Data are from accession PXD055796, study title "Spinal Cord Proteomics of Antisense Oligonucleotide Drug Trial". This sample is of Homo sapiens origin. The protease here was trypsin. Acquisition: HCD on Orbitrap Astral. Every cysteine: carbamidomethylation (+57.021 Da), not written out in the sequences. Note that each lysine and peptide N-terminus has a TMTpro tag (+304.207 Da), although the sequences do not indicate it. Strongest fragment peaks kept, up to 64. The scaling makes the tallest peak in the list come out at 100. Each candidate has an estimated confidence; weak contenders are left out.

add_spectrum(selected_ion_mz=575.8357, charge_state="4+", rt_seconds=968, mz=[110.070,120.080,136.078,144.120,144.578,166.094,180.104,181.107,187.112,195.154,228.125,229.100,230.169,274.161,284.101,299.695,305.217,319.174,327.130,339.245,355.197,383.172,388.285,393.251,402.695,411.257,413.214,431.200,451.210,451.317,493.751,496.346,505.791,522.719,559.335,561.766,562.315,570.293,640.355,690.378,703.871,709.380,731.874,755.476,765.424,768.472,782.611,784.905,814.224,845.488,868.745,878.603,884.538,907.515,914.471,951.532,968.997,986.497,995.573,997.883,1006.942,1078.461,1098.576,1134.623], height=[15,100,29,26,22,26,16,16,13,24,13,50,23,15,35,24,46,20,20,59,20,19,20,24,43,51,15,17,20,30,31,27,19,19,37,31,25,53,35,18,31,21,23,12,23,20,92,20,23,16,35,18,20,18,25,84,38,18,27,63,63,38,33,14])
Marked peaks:
  451.317 y1
  339.245 y3++
  562.315 b2
  709.380 b3
  1098.576 b6
  120.080 Imm-F
Possible identities:
#1 EQFFEIPMPSIILK | 90%
Monoisotopic mass: 2299.3147 Da | Bonds covered: 5 of 13 | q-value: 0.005 | From protein: Lysophospholipase D GDPD1 (GDPD1, Q8N9F7) | Residues: 224-237 | Measured neutral mass: 2299.314 Da